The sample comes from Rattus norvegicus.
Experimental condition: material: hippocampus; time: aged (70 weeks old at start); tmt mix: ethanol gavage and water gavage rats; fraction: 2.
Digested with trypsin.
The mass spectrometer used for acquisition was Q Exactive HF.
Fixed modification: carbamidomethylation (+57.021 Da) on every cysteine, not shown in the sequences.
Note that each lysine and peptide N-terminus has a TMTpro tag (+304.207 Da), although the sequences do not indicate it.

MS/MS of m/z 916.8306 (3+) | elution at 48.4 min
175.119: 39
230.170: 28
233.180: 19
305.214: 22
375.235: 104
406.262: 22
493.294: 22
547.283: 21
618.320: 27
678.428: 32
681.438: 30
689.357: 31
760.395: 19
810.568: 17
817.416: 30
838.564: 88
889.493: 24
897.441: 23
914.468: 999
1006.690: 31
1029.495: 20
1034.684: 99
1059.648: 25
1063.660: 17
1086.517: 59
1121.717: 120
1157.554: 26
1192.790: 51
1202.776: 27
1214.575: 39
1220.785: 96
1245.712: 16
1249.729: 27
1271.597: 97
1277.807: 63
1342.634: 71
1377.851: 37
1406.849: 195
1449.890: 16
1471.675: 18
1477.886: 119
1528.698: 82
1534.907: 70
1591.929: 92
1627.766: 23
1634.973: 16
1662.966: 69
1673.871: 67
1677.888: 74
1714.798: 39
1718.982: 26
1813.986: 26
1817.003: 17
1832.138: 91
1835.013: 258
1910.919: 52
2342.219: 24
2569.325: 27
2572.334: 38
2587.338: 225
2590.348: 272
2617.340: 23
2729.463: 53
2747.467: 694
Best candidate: TKPVSVGEAGGAGDPGAAAGDSLR
How sure: 0.99
Next best: none
Theoretical neutral mass: 2747.4699 Da | Backbone bonds with an ion: 20 of 23 | Protein match: Nonsense-mediated mRNA decay factor SMG8 (Smg8, D3ZQ80) | Protein positions: 94-117 | Organism: Rattus norvegicus
Fragment matches: 175.12 is y1, 375.24 is y3, 547.28 is y5, 618.32 is y6, 689.36 is y7, 760.40 is y8, 817.42 is y9, 914.47 is y10, 1029.50 is y11, 1086.52 is y12, 1157.55 is y13, 1214.58 is y14, 1271.60 is y15, 1342.63 is y16, 1471.68 is y17, 1528.70 is y18, 1627.77 is y19, 1714.80 is y20, 1910.92 is y22, 406.26 is b1, 838.56 is b2, 1034.68 is b4, 1121.72 is b5, 1220.79 is b6, 1277.81 is b7, 1406.85 is b8, 1477.89 is b9, 1534.91 is b10, 1591.93 is b11, 1662.97 is b12, 1835.01 is b14, 897.44 is y10-NH3, 1202.78 is b6-H2O, 1817.00 is b14-H2O, 810.57 is a2, 1006.69 is a4, 1192.79 is a6, 1449.89 is a9, 1634.97 is a12, 305.21 is cleaved tag